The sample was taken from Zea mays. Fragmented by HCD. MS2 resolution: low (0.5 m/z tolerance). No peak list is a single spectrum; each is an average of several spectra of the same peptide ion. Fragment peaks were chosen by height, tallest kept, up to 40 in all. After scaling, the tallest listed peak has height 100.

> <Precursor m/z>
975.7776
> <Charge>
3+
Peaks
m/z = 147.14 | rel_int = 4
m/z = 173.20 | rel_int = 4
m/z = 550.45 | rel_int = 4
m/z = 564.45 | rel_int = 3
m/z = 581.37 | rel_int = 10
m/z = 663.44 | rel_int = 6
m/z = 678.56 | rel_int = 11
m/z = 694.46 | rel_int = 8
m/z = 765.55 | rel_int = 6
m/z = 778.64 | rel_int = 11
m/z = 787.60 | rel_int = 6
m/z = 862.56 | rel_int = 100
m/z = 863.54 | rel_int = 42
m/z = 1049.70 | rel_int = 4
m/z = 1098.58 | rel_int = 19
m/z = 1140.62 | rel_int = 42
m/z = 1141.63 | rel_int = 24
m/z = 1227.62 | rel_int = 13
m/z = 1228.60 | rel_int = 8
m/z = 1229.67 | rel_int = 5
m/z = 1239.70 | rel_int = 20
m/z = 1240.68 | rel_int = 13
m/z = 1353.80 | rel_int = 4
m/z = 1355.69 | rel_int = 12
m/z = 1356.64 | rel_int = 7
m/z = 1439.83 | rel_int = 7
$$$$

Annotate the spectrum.
581.37 -> y_4; 694.46 -> y_5; 765.55 -> y_6; 862.56 -> y_7; 1140.62 -> y_9; 1239.70 -> y_10; 1439.83 -> y_12; 1098.58 -> b_8; 1227.62 -> b_9; 1355.69 -> b_10; 678.56 -> b_10++; 787.60 -> b_12++; 564.45 -> y_4-NH3; 778.64 -> b_12-H2O++; 863.54 -> y_7 13C; 1141.63 -> y_9 13C; 1228.60 -> b_9 13C; 1240.68 -> y_10 13C; 1356.64 -> b_10 13C

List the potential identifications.
1) RDYVQC[Carbamidomethyl]FEEQMSLVYDPAINEYR - 99%

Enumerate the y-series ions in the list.
y4, y5, y6, y7, y9, y10 and y12.

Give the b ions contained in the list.
b8, b9, b10 and b12.

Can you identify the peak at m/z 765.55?
m/z: 765.55 | Ion: y_6 | Description: the last 6 residues (AINEYR), charge 1+

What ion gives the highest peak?
The signal at m/z 862.56 corresponds to y_7, namely the last 7 residues (PAINEYR), charge 1+.